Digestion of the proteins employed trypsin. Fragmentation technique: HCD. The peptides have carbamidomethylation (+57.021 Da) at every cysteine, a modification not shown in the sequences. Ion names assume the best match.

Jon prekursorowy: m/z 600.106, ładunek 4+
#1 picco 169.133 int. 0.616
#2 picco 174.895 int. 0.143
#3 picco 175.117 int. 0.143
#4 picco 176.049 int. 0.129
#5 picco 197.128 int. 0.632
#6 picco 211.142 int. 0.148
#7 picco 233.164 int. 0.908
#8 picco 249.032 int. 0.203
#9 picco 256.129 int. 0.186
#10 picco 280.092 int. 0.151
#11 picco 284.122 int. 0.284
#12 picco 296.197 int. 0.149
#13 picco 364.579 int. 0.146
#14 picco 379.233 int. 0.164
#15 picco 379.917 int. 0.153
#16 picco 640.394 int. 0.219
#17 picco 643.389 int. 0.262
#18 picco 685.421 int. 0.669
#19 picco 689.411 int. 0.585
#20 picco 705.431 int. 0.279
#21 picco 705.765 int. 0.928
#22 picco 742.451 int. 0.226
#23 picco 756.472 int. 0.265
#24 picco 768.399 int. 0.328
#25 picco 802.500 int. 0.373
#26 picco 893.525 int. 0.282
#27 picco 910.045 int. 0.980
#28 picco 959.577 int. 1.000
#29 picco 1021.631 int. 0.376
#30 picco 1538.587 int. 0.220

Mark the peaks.
m/z 175.117: y1+
m/z 643.389: y5+
m/z 756.472: y6+
m/z 893.525: y7+
m/z 1021.631: y8+
m/z 689.411: y11++
m/z 802.500: y13++
m/z 910.045: y15++
m/z 959.577: y16++
m/z 705.431: y18+++
m/z 284.122: b3+
m/z 256.129: a3+
m/z 169.133: int. PV-CO
m/z 197.128: int. PV
m/z 296.197: int. PVV

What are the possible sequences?
GPEPVVSQIIDKLKHINQLLR [0.99]

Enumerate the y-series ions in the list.
y1, y5, y6, y7, y8, y11, y13, y15, y16 and y18.

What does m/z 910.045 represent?
m/z 910.045 is labelled y15++, which refers to the last 15 residues (SQIIDKLKHINQLLR), charge 2+.